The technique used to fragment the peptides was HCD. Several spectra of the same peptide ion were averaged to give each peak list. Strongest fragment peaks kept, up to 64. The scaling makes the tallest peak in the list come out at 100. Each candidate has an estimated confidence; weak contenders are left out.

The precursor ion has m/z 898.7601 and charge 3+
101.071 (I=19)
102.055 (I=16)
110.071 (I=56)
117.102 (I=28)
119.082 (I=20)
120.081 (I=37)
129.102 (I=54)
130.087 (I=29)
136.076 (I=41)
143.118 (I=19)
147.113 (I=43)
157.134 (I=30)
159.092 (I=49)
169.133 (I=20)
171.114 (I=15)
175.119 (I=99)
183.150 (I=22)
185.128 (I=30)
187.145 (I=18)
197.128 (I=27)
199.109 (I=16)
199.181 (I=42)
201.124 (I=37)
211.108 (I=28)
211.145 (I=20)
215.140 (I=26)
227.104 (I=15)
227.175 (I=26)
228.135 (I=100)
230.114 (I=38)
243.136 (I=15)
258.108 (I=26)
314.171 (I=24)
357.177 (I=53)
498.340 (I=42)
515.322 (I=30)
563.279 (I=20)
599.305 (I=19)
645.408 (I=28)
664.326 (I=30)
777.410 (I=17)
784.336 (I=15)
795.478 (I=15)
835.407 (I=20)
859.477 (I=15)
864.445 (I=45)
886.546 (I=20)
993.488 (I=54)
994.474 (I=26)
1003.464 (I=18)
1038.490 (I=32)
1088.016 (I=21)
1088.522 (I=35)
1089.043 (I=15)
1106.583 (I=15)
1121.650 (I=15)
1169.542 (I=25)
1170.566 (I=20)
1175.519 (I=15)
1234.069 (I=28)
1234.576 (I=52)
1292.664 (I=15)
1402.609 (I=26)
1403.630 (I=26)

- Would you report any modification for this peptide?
  Yes, it has a sodium ion in place of a proton on D12.

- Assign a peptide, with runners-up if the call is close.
  VQEYVANYINADWIESLTATSER and a sodium ion in place of a proton (+21.982 Da), position not fixed by the fragments
Estimated probability: 0.99

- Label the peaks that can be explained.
  175.12 (y_1); 563.28 (y_5); 664.33 (y_6); 777.41 (y_7); 864.45 (y_8); 993.49 (y_9); 1106.58 (y_10); 1292.66 (y_11); 1038.49 (y_18^2+); 1088.02 (y_19^2+); 1169.54 (y_20^2+); 1234.07 (y_21^2+); 228.14 (b_2); 357.18 (b_3); 1402.61 (b_12); 211.11 (b_2-NH3); 101.07 (imm. Q); 102.06 (imm. E); 136.08 (imm. Y); 159.09 (imm. W); 1088.52 (y_19^2+ iso1); 1234.58 (y_21^2+ iso1); 1403.63 (b_12 iso1)

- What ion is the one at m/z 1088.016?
  The signal at m/z 1088.016 corresponds to y_19^2+, namely the last 19 residues (VANYINADWIESLTATSER), charge 2+.